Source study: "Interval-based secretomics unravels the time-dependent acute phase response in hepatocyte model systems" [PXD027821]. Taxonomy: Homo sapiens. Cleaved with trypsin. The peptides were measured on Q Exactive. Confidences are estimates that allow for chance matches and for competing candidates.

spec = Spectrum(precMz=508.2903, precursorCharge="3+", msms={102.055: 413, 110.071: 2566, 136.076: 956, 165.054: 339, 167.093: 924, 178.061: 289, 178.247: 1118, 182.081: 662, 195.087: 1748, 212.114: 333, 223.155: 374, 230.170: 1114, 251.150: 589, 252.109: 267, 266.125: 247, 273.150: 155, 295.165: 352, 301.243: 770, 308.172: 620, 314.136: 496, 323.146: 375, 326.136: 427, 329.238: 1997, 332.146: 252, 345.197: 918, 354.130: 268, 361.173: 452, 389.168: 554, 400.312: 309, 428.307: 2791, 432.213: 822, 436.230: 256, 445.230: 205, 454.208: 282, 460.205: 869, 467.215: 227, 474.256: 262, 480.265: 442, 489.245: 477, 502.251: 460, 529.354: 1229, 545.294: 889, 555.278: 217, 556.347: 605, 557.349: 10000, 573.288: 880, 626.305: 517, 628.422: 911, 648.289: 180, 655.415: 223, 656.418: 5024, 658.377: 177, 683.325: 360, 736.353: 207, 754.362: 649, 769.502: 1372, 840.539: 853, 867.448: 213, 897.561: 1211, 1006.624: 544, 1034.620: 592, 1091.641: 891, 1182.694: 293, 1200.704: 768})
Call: (+229.16)-VVEVLAGHGHLY, probability 99%
Elemental formula: C68[13C]4H112N17[15N]O18
Calculated mass: 1521.8507 Da
Intensity explained: 77%
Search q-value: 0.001
From protein: Fatty acid synthase (FASN, P49327)
Location: 1242-1253
Specificity: one end was not made by the enzyme
Fragment assignments:
| m/z | ion |
|---|---|
| 182.081 | y1 |
| 295.165 | y2 |
| 489.245 | y4 |
| 626.305 | y5 |
| 683.325 | y6 |
| 754.362 | y7 |
| 867.448 | y8 |
| 329.238 | b1 |
| 428.307 | b2 |
| 557.349 | b3 |
| 656.418 | b4 |
| 769.502 | b5 |
| 840.539 | b6 |
| 897.561 | b7 |
| 1034.620 | b8 |
| 1091.641 | b9 |
| 301.243 | a1 |
| 400.312 | a2 |
| 529.354 | a3 |
| 628.422 | a4 |
| 1006.624 | a8 |
| 167.093 | int GH-CO |
| 195.087 | int GH |
| 223.155 | int HL-CO |
| 251.150 | int HL |
| 252.109 | int GHG |
| 266.125 | int AGH |
| 308.172 | int GHL |
| 323.146 | int AGHG |
| 332.146 | int HGH |
| 389.168 | int GHGH |
| 445.230 | int HGHL |
| 102.055 | imm. E |
| 110.071 | imm. H |
| 136.076 | imm. Y |
| 230.170 | tag ion |